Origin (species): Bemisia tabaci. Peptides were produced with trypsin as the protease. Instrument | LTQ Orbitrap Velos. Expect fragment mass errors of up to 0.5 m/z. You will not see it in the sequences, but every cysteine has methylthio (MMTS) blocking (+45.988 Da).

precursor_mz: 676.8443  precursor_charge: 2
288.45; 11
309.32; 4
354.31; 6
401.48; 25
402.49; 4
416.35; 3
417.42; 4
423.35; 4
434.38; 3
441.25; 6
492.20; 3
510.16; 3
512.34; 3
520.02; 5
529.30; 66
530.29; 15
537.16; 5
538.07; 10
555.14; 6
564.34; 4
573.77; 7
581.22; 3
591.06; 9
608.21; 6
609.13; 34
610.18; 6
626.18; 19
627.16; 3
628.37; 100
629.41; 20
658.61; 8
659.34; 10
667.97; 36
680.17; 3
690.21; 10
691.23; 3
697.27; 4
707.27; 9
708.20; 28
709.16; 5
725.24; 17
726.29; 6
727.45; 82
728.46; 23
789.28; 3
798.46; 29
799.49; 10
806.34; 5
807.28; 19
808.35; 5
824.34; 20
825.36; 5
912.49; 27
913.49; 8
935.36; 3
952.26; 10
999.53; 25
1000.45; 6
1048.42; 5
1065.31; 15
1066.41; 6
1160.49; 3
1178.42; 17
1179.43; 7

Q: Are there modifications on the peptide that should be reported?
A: No, there is none to report.

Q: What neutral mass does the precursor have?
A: Multiplying (m/z − 1.00728) by 2 gives a neutral mass of 1351.674 Da.

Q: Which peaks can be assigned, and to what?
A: 529.30 y4, 628.37 y5 +V, 727.45 y6 +V, 798.46 y7 +A, 912.49 y8 +N, 999.53 y9 +S, 573.77 y10^2+ +F, 555.14 b5, 626.18 b6 +A, 725.24 b7 +V, 824.34 b8 +V, 952.26 b9 +Q, 1065.31 b10 +I, 1178.42 b11 +L, 512.34 y4-NH3, 537.16 b5-H2O, 538.07 b5-NH3, 608.21 b6-H2O, 609.13 b6-NH3, 707.27 b7-H2O, 708.20 b7-NH3, 806.34 b8-H2O, 807.28 b8-NH3, 935.36 b9-NH3, 1048.42 b10-NH3, 1160.49 b11-H2O, 697.27 a7, 667.97 parent-H2O^2+, 530.29 y4 13C, 610.18 b6-NH3 13C, 627.16 b6 13C, 629.41 y5 13C, 709.16 b7-NH3 13C, 726.29 b7 13C, 728.46 y6 13C, 799.49 y7 13C, 808.35 b8-NH3 13C, 825.36 b8 13C, 913.49 y8 13C, 1000.45 y9 13C, 1066.41 b10 13C, 1179.43 b11 13C

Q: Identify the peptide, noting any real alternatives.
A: {"CGFSNAVVQILR": 0.99}

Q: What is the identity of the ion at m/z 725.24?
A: m/z 725.24 is assigned as b7, that is, the first 7 residues (CGFSNAV), charge 1+.

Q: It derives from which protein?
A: Glutaredoxin-related protein 5, mitochondrial (BEMITA_LOCUS5304, A0A9P0A7B7), residues 53 to 64.

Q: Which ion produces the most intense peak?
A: Assignment for m/z 628.37: y5, i.e. the last 5 residues (VQILR), charge 1+.

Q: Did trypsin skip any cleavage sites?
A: Missed sites: 0.